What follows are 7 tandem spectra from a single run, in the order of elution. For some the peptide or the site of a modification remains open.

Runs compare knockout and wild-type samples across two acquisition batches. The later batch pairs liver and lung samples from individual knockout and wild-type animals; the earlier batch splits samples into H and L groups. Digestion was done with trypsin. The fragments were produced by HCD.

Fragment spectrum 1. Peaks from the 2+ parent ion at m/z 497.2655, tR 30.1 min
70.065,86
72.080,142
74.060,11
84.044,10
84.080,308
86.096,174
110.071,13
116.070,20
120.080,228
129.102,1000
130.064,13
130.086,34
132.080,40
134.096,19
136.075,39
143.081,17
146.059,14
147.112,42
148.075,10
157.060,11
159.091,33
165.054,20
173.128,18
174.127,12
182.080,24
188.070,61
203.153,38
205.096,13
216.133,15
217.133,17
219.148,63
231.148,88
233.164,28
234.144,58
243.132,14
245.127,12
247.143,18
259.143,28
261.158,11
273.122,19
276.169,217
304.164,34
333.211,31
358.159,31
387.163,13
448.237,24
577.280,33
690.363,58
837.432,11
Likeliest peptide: (+57.02)-VFIEDVSK (75%); alternatively none of these (25%)
Annotation: {"72.080": "immonium V", "84.044": "immonium E-H2O", "84.080": "immonium K-NH3", "86.096": "immonium L/I", "120.080": "immonium F", "129.102": "a1", "130.086": "y1-NH3", "147.112": "y1", "216.133": "y2-H2O", "233.164": "int(FI-CO)", "234.144": "y2", "243.132": "int(IE)", "261.158": "int(FI)", "276.169": "a2", "304.164": "b2", "333.211": "y3", "358.159": "int(IED)", "448.237": "y4", "577.280": "y5", "690.363": "y6", "837.432": "y7"}

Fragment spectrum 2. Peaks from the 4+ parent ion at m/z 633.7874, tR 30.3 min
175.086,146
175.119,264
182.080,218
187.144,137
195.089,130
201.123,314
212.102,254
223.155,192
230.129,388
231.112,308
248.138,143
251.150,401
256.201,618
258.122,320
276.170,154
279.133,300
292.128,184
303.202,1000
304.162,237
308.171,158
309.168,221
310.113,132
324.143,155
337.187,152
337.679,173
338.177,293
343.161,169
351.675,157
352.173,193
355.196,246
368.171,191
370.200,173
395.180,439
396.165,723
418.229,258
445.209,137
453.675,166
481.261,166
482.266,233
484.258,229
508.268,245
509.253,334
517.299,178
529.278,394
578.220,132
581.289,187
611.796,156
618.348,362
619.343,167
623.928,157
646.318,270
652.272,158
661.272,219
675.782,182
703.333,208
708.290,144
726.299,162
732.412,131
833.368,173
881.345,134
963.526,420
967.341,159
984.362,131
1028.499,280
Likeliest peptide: QFHLHWGSSDDH(+57.02)GSEHTVDGVK (15%); alternatively QFHLHWGSSDDHGSEH(+57.02)TVDGVK (10%); alternatively QFHLH(+57.02)WGSSDDHGSEHTVDGVK (10%); alternatively none of these (65%)
Localization is not certain.
Annotation (best match): {"248.138": "a2", "258.122": "b2-H2O", "303.202": "y3", "395.180": "b3-H2O", "396.165": "b3-NH3", "418.229": "y4", "445.209": "b7-NH3^2", "508.268": "b4-H2O", "509.253": "b4-NH3", "517.299": "y5", "611.796": "y11^2", "618.348": "y6", "623.928": "y17^3", "646.318": "b5-NH3", "833.368": "y16-H2O^2", "1028.499": "y10"}

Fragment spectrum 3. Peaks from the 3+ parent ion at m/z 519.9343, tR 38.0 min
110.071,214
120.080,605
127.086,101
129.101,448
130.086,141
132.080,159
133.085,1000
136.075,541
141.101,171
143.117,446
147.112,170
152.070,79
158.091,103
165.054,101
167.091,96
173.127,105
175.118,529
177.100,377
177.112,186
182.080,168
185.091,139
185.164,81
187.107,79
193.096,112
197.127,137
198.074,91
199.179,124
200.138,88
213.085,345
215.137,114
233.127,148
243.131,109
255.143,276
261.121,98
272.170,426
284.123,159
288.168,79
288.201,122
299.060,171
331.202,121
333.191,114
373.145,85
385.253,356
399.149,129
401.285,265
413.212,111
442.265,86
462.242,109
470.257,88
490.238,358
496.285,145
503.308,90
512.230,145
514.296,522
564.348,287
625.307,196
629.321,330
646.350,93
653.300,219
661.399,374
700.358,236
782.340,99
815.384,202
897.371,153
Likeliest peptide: (+57.02)-FKLEAPDADELPR (75%); alternatively none of these (25%)
Annotation: {"120.080": "immonium F", "158.091": "y1-NH3", "175.118": "y1", "177.100": "a1", "255.143": "y2-NH3", "272.170": "y2", "284.123": "int(APD)", "333.191": "b2", "385.253": "y3", "399.149": "int(PDAD)", "442.265": "int(KLEA)", "496.285": "y4-H2O", "514.296": "y4", "629.321": "y5", "646.350": "b5", "700.358": "y6", "815.384": "y7"}

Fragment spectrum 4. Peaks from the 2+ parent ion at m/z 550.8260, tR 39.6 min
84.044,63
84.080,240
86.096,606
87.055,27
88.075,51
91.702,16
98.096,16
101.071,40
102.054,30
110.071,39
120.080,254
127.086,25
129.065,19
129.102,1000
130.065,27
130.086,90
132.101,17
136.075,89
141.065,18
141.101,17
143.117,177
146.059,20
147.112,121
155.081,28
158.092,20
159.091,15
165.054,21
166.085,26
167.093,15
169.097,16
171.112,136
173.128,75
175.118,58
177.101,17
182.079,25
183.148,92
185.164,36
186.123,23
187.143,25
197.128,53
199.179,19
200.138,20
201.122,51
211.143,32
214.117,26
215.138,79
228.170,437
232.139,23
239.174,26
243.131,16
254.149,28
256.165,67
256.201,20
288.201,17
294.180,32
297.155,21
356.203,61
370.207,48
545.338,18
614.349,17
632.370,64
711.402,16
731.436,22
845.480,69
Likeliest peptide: (+57.02)-VVNVSSILGR (75%); alternatively none of these (25%)
Annotation: {"86.096": "immonium L/I", "87.055": "immonium N", "129.102": "a1", "143.117": "int(LG-CO)", "158.092": "y1-NH3", "171.112": "int(LG)", "173.128": "int(SI-CO)", "175.118": "y1", "186.123": "int(VN-CO)", "201.122": "int(SI)", "214.117": "int(VN)", "228.170": "a2", "232.139": "y2", "256.165": "b2", "370.207": "b3", "545.338": "y5", "632.370": "y6", "731.436": "y7", "845.480": "y8"}

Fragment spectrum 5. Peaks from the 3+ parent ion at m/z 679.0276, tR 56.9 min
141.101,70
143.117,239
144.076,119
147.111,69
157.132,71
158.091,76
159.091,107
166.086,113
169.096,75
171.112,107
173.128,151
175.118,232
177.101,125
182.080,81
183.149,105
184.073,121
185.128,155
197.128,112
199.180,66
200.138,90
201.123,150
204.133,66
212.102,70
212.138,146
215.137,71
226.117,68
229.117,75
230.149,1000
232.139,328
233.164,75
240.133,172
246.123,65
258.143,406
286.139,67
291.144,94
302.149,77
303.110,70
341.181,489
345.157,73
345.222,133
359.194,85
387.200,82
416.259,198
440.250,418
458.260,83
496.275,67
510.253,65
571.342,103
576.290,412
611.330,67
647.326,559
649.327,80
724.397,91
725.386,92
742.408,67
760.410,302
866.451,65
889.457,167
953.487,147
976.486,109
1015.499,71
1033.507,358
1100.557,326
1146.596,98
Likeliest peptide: (+57.02)-SITVIGGGFLGSELAC(+57.02)ALGR (75%); alternatively none of these (25%)
Annotation: {"143.117": "int(IG-CO)", "157.132": "int(LA-CO)", "158.091": "y1-NH3", "171.112": "int(IG)", "173.128": "int(TV-CO)", "175.118": "y1", "185.128": "int(LA)", "197.128": "int(IT-H2O)", "201.123": "int(TV)", "215.137": "int(IT)", "230.149": "a2", "232.139": "y2", "240.133": "b2-H2O", "258.143": "b2", "303.110": "int(AC(+57.02)A)", "341.181": "b3-H2O", "345.157": "int(LAC(+57.02))", "345.222": "y3", "359.194": "b3", "416.259": "y4", "440.250": "b4-H2O", "458.260": "b4", "571.342": "b5", "576.290": "y5", "647.326": "y6", "724.397": "b8-H2O", "742.408": "b8", "760.410": "y7", "889.457": "y8", "976.486": "y9", "1015.499": "y10-H2O", "1033.507": "y10"}

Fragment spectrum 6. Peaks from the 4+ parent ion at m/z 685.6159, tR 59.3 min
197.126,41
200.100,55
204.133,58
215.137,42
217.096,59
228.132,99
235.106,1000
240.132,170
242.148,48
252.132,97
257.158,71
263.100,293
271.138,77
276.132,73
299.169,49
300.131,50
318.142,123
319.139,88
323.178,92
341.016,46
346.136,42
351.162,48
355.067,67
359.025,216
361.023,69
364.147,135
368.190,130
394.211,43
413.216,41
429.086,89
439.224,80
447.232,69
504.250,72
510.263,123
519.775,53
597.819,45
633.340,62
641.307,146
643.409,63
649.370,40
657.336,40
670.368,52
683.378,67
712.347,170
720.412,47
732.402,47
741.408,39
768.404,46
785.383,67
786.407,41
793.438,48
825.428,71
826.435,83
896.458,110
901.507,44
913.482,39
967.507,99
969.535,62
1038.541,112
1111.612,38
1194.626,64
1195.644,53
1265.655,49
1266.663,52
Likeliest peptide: DFTPAAQAAFQKVVAGVAAALAH(+57.02)KYH (65%); alternatively DFTPAAQAAFQKVVAGVAAALAHK(+57.02)YH (5%); alternatively none of these (30%)
Localization is not certain.
Annotation (best match): {"200.100": "int(AQ)", "228.132": "int(VAG)", "235.106": "a2", "240.132": "int(PAA)", "242.148": "int(VAA)", "257.158": "int(QK)", "263.100": "b2", "271.138": "int(AAQ)", "276.132": "int(FQ)", "299.169": "int(AGVA)", "319.139": "y2", "323.178": "y8^3", "346.136": "b3-H2O", "364.147": "b3", "368.190": "int(PAAQ)", "413.216": "y6^2", "439.224": "int(PAAQA)", "447.232": "y3", "510.263": "int(PAAQAA)", "519.775": "y9^2", "597.819": "y11^2", "633.340": "y12^2", "641.307": "y4", "670.368": "y19^3", "712.347": "y5", "732.402": "y14^2", "825.428": "y6", "826.435": "y24^3", "896.458": "y7", "913.482": "b19-H2O^2", "967.507": "y8", "969.535": "y18^2", "1038.541": "y9", "1194.626": "y11", "1265.655": "y12", "1266.663": "y12 13C"}

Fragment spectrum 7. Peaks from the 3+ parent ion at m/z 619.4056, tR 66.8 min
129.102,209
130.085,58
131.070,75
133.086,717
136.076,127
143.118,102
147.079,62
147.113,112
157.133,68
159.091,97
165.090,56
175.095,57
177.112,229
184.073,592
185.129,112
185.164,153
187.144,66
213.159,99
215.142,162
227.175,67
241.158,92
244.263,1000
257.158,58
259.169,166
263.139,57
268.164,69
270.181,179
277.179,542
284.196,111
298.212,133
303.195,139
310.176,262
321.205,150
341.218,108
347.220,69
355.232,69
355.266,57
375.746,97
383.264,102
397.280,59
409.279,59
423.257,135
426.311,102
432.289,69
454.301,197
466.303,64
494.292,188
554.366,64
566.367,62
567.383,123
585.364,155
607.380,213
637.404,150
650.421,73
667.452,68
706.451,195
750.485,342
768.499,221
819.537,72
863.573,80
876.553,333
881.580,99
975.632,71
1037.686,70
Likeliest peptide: (+57.02)-AKLLALTLVGLVLALYK (60%); alternatively AK(+57.02)LLALTLVGLVLALYK (5%); alternatively none of these (35%)
Localization is not certain.
Annotation (best match): {"129.102": "y1-H2O", "130.085": "y1-NH3", "136.076": "immonium Y", "147.079": "y2-NH3^2", "147.113": "y1", "177.112": "b3-NH3^2", "257.158": "b2", "270.181": "int(LVG)", "284.196": "int(VLA)", "298.212": "int(LLA)", "310.176": "y2", "375.746": "b7-H2O^2", "383.264": "int(LVGL)", "397.280": "int(LVLA)", "423.257": "y3", "432.289": "b8-H2O^2", "466.303": "b4-NH3", "494.292": "y4", "554.366": "b5", "607.380": "y5", "650.421": "b6-NH3", "667.452": "b6", "706.451": "y6", "750.485": "b7-H2O", "768.499": "b7", "819.537": "y7", "863.573": "b8-H2O", "876.553": "y8", "881.580": "b8", "975.632": "y9", "1037.686": "b10"}